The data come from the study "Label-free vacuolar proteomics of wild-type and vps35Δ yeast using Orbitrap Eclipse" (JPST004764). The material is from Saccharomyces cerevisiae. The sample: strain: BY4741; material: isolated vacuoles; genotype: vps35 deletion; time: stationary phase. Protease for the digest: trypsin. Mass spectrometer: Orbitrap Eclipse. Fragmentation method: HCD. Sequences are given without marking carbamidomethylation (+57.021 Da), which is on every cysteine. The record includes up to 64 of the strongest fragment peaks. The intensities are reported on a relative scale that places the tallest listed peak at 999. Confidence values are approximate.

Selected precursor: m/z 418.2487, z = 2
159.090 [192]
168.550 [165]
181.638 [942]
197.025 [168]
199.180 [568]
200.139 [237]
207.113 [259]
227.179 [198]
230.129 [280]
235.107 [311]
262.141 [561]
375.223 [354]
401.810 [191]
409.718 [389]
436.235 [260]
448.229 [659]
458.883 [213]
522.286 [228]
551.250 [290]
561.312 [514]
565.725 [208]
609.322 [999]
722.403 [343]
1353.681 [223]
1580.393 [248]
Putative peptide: ILSFIDK
Estimated confidence: 0.95
Alternatives: LISFIDK, 0.05
Formula: C40H66N8O11
Matched intensity: 36%
Bond coverage: 5 of 6
Measured neutral mass: 834.483 Da
Order not fixed by the main ion series: D6-K7
Explained peaks for the first candidate: y_2 (262.141), y_3 (375.223), y_4 (522.286), y_5 (609.322), y_6 (722.403), b_2 (227.179), a_2 (199.180)